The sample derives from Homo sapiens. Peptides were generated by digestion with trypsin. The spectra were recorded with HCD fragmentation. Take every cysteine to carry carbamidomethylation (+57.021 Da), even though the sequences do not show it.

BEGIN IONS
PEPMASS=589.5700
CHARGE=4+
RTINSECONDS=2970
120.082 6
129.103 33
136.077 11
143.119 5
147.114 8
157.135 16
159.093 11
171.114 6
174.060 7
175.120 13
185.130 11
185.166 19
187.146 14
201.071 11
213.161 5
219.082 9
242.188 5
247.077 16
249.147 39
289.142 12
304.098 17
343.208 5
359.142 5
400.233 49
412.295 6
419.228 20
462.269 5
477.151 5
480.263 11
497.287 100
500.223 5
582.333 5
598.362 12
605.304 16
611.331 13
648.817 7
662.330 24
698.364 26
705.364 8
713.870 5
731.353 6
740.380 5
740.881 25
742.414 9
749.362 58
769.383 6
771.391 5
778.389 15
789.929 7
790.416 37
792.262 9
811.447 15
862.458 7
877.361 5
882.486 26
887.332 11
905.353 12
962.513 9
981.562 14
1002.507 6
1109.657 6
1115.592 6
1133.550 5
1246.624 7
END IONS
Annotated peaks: 143.119 internal-VA-CO; 157.135 internal-AI-CO; 171.114 internal-VA; 175.120 y1; 185.130 internal-AI; 219.082 a2; 242.188 internal-IK; 247.077 b2; 249.147 y4^2; 304.098 b3; 400.233 y3; 412.295 internal-IKVA; 480.263 y4-NH3; 497.287 y4; 611.331 y5; 698.364 y6; 811.447 y7; 882.486 y8; 981.562 y9; 1109.657 y10; 1133.550 b10; 1246.624 b11
Candidate: MDGMTIKENIIKVAISNPPQR [high]
PTMs: none
Chemical formula: C101H175N29O31S2
Calculated mass: 2354.2450 Da
Error: +2.5 ppm
Bond coverage: 12 of 20
Protein: Spliceosome associated factor 3, U4/U6 recycling protein (SART3, Q15020)
Organism: Homo sapiens